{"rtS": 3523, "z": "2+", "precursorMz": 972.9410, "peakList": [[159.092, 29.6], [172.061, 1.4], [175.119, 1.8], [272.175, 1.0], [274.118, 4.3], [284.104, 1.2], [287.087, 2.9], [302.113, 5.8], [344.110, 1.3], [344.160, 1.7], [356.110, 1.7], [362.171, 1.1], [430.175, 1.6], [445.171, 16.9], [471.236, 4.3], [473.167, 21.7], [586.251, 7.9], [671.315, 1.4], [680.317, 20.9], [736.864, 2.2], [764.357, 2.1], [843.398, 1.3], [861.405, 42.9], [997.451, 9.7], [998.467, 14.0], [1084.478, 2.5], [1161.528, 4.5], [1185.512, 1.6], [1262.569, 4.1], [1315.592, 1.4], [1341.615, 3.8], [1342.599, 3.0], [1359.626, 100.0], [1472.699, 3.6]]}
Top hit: none found
Neutral mass: 1943.867 Da

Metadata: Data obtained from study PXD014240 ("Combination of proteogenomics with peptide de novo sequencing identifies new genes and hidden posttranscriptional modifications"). Organism: Sordaria macrospora. The sample: strain: R19027 (wild type); genotype: wild type; genome: PRJNA391581; material: mycelium; time: 7 days; medium: BMM liquid medium; method: trypsin digestion, pH 8. Proteolysis: trypsin.